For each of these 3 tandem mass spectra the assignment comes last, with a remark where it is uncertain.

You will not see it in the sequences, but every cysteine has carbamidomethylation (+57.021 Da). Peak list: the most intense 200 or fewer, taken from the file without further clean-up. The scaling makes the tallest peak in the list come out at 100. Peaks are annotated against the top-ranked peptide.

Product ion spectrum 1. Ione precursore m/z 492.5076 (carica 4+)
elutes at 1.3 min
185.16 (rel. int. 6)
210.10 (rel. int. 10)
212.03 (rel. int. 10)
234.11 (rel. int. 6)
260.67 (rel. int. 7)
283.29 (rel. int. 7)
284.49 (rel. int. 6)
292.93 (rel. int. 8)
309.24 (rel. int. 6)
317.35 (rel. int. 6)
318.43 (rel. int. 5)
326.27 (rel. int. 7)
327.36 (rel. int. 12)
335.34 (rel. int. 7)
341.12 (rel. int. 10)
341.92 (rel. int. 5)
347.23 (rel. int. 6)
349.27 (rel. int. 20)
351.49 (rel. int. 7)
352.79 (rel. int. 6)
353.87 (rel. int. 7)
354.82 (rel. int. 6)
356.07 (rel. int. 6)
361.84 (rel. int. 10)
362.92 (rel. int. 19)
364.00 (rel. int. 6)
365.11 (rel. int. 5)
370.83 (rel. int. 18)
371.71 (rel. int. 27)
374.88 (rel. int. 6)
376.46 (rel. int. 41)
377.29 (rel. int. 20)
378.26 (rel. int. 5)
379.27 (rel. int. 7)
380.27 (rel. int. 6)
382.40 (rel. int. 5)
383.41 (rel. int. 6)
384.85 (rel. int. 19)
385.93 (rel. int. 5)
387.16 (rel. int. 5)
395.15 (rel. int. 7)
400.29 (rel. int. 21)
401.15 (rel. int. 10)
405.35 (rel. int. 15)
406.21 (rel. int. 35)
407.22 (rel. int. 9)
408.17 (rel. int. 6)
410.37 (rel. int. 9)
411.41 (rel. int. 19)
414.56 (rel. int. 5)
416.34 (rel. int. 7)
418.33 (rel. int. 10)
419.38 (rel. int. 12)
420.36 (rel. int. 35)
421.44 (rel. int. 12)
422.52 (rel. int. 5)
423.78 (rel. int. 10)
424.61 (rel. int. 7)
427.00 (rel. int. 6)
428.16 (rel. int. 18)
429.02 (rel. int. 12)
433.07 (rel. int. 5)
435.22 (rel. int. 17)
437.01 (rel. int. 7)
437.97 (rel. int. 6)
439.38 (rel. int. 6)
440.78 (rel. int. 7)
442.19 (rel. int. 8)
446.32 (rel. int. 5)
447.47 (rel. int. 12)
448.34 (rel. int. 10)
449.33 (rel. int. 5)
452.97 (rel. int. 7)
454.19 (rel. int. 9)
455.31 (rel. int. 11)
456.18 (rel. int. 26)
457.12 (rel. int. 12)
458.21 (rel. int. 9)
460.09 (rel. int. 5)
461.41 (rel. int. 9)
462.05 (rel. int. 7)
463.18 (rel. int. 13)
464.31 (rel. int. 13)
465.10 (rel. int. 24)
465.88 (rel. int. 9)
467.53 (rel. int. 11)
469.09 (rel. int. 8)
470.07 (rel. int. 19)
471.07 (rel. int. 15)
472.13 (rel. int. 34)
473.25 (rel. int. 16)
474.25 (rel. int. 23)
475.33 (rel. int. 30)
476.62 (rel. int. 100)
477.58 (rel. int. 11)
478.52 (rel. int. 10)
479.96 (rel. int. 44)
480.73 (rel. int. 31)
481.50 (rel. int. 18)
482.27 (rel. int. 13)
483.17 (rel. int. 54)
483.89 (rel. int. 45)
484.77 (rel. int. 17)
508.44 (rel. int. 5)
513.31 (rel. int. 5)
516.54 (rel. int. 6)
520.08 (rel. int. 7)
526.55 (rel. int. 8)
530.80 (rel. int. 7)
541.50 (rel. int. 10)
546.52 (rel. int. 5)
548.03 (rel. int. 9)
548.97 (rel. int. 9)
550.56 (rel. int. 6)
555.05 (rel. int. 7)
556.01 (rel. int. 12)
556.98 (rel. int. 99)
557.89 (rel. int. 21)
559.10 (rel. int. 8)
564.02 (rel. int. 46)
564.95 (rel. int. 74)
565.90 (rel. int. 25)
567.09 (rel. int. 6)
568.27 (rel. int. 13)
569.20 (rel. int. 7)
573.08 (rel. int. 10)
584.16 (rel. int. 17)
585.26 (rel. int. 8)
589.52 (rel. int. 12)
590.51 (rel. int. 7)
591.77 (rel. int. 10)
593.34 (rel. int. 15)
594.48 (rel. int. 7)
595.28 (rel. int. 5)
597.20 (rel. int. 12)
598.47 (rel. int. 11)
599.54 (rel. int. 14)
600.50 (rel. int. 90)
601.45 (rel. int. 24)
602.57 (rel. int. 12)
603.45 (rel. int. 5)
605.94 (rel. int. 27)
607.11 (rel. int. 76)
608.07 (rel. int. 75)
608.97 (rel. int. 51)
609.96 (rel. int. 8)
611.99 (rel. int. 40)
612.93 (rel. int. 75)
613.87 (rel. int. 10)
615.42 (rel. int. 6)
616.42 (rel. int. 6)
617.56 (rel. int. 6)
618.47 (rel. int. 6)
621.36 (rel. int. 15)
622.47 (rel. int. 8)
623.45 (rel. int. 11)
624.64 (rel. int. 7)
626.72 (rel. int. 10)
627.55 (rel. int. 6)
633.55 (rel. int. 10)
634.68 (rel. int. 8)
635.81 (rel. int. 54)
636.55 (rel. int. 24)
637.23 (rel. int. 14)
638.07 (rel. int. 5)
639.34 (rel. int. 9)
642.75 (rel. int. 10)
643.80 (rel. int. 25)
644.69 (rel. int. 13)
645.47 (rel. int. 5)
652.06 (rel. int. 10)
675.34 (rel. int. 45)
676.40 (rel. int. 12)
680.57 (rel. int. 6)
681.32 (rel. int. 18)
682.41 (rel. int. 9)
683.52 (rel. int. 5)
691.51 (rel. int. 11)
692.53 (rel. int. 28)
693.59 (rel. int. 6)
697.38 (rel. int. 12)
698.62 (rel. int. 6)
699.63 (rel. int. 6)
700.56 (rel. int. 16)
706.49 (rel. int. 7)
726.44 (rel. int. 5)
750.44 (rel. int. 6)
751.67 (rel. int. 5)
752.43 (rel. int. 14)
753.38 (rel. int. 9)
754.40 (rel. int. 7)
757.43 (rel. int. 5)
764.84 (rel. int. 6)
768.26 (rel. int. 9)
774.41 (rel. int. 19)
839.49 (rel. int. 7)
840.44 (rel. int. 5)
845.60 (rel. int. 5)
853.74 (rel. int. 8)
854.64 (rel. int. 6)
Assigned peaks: no ion series assigned
Suggested sequence: none found

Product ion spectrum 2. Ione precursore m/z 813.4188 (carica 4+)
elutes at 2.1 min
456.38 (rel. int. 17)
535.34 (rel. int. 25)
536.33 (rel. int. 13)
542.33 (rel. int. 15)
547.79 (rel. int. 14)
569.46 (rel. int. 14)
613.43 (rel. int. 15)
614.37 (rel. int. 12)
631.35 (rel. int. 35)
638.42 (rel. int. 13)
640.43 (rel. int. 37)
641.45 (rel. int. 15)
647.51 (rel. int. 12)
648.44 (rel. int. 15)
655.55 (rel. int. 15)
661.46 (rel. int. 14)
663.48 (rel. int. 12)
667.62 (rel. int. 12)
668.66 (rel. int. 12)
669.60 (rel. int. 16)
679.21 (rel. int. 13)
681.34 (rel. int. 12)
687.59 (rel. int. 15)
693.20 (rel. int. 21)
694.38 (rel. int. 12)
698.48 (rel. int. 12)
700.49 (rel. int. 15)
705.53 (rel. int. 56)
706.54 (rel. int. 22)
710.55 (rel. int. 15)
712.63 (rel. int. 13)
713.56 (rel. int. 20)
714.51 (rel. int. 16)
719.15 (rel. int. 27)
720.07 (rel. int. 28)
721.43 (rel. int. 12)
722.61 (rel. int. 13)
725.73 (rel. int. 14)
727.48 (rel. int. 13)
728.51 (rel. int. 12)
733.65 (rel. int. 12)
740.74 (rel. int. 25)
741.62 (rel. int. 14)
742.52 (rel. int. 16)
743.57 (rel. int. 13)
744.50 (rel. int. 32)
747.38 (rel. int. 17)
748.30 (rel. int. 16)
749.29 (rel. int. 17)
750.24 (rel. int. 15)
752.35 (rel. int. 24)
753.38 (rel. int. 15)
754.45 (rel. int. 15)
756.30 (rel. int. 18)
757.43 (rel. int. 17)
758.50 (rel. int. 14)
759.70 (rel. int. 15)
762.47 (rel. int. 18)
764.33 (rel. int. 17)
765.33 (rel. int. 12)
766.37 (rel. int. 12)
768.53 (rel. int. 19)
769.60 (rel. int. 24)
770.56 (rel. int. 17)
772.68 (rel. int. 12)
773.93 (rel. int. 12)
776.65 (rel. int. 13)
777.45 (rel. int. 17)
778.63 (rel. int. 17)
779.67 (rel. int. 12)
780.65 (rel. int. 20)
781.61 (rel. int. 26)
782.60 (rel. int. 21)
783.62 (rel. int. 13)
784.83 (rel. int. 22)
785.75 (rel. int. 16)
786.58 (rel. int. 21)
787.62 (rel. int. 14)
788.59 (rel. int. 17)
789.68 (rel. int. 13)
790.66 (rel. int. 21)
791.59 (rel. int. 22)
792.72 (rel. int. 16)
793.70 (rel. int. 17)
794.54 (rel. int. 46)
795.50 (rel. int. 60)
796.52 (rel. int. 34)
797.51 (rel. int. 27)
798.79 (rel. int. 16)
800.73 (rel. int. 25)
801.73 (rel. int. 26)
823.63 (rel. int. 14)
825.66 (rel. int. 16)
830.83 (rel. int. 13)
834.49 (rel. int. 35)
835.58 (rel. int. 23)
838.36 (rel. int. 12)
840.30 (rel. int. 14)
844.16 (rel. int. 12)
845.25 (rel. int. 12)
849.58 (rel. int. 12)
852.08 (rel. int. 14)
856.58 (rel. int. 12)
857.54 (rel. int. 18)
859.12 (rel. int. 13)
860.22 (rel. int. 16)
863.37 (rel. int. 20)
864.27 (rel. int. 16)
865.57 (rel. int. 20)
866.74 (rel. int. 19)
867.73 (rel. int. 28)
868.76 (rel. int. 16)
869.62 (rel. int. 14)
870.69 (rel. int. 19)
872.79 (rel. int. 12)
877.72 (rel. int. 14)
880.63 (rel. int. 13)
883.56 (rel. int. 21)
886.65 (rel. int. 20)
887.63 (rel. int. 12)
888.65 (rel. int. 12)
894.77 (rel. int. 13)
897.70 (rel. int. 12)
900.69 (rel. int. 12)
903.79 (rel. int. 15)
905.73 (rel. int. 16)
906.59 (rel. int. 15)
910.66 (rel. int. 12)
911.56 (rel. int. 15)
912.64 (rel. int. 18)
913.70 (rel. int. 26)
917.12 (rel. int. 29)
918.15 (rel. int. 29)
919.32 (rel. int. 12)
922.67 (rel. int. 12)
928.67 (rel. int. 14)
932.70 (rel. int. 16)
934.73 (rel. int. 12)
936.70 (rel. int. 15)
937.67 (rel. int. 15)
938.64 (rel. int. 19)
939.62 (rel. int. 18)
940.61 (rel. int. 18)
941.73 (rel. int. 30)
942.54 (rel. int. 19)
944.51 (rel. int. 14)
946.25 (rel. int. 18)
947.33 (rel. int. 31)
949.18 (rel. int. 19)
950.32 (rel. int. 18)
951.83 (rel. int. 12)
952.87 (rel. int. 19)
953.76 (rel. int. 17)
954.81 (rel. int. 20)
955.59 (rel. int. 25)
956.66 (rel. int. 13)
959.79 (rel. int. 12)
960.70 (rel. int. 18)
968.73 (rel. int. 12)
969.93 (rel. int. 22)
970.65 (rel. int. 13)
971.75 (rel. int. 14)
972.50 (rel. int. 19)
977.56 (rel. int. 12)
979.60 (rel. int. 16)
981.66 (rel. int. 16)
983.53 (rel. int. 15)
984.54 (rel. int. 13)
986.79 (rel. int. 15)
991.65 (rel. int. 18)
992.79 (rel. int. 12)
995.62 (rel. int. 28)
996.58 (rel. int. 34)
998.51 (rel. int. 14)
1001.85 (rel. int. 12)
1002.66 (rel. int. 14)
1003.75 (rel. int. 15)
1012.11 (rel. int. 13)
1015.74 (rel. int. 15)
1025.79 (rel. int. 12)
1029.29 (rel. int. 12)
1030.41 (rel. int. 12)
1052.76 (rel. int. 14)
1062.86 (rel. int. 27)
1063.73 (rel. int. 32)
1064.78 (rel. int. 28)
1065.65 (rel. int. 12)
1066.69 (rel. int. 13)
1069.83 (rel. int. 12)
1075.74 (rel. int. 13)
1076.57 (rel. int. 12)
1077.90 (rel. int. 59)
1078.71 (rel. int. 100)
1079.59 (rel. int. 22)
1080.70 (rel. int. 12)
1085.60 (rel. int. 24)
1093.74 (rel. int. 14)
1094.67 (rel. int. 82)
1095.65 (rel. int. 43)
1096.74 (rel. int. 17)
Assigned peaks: y4 535.34; y5 +L 648.44; y6 +G 705.53; y7 +E 834.49; y19++ 1077.90; b7 640.43; b11 995.62; b12 +V 1094.67; b7 iso1 641.45; y6 iso1 706.54; y7 iso1 835.58; b12 iso1 1095.65
Suggested sequence: GALDVAIGQLGVPFTCIGQMSADIEGLNFVR via the M+2 peak
Probability: 90%
Alternative assignments: GALDVAIGQ(+0.98)LGVPFTCIGQMSADIEGLNFVR via the M+1 peak (10%)

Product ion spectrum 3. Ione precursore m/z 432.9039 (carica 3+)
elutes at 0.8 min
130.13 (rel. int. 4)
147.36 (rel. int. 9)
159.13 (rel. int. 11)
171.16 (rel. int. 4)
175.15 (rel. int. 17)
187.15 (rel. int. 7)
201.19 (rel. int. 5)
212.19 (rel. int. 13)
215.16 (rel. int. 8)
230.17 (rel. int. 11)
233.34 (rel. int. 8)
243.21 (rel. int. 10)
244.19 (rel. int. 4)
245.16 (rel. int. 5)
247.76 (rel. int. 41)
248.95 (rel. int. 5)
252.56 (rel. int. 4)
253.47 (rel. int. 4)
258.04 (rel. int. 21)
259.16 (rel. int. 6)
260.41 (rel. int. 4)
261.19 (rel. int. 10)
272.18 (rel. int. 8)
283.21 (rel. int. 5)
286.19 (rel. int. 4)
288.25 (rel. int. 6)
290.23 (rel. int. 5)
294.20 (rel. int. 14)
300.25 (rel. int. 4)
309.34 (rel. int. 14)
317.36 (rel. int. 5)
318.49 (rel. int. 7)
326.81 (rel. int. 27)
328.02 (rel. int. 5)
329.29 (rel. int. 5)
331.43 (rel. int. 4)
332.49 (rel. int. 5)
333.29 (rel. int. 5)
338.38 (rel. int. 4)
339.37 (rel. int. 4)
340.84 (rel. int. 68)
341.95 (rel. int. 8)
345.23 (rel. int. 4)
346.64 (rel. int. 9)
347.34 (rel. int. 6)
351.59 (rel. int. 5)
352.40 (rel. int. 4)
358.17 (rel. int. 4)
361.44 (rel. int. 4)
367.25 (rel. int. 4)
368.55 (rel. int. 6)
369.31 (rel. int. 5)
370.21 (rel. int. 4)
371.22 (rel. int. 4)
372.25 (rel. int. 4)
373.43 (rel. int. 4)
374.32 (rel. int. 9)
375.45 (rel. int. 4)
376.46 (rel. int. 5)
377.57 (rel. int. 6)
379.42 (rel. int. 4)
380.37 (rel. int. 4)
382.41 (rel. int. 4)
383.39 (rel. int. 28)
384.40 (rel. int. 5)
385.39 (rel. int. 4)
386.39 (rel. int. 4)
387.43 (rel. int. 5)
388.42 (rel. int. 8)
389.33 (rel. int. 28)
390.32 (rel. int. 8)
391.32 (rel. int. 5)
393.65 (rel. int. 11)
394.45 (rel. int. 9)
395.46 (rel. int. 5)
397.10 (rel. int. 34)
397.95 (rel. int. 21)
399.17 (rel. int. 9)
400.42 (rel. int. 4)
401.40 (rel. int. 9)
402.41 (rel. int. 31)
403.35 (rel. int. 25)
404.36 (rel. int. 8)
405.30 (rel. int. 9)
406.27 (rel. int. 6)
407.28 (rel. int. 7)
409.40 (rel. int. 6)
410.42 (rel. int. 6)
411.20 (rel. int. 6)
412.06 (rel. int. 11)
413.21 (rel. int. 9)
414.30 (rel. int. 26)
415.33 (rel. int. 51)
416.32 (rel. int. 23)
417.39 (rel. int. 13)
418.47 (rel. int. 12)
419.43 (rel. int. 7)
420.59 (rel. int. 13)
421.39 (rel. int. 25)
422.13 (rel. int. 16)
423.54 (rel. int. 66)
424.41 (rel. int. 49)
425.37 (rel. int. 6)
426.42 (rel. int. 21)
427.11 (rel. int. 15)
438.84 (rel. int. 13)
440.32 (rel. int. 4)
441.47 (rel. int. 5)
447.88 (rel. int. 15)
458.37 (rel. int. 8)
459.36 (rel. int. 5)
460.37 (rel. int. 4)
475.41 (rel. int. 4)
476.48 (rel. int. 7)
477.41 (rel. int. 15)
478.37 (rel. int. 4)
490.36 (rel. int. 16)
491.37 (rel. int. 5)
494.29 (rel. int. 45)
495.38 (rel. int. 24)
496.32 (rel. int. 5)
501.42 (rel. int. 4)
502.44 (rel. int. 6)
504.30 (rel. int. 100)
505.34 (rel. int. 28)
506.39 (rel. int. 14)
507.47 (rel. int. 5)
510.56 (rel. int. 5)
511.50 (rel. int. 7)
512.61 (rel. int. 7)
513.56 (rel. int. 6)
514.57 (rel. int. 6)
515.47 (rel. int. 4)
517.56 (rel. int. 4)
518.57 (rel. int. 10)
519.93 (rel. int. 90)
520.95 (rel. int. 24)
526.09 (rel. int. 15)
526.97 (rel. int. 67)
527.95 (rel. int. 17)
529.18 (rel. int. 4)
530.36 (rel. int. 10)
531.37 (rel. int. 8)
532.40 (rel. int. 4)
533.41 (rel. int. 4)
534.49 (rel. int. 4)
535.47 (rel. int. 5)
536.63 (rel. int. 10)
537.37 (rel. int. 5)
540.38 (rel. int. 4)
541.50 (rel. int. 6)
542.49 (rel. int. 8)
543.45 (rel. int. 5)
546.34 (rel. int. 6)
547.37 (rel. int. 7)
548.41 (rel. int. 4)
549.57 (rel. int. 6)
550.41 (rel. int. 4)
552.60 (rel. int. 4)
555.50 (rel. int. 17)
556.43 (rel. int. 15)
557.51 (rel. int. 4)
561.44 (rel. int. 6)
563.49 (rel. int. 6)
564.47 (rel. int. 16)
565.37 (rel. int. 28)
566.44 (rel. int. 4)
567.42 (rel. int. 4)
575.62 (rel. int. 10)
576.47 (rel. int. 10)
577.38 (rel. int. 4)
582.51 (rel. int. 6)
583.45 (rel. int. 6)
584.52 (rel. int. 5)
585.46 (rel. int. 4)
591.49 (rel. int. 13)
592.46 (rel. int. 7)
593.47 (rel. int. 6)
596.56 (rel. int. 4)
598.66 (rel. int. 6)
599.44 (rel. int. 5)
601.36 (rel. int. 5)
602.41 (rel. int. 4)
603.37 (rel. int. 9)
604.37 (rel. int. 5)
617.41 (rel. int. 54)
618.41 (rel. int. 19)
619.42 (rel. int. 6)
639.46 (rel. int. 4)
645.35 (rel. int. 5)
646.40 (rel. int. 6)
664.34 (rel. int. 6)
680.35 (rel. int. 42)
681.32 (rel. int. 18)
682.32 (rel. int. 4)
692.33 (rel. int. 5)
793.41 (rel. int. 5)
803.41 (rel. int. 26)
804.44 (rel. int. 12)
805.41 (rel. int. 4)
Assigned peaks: y2 +E(+14.02)K 290.23; y4 +TL 504.30; y5 +I 617.41; y5++ 309.34; y6 +W 803.41; y6++ 402.41; b2 +RH 294.20; b3++ +E 212.19; b4 +A 494.29; b4++ 247.76; b5 +W 680.35; b5++ 340.84; b6 +I 793.41; b6++ 397.10; b7++ +T 447.88; y2-H2O 272.18; immonium W 159.13; y4 iso1 505.34; y5 iso1 618.41; b5 iso1 681.32; y6 iso1 804.44
Suggested sequence: RHEAWITLE(+14.02)K
Probability: 85%
Alternative assignments: something else (15%)

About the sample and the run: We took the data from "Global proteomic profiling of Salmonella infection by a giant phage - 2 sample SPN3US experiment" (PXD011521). The study profiles the proteome of Salmonella enterica serovar Typhimurium cells infected with the giant phage SPN3US. It compares them with an uninfected culture at 20 minutes post infection. Each sample's gel lane was cut into six slices that were analysed separately. Proteolysis was carried out with trypsin. The data come from LTQ Orbitrap Velos. Fragment m/z values are accurate only to about 0.5.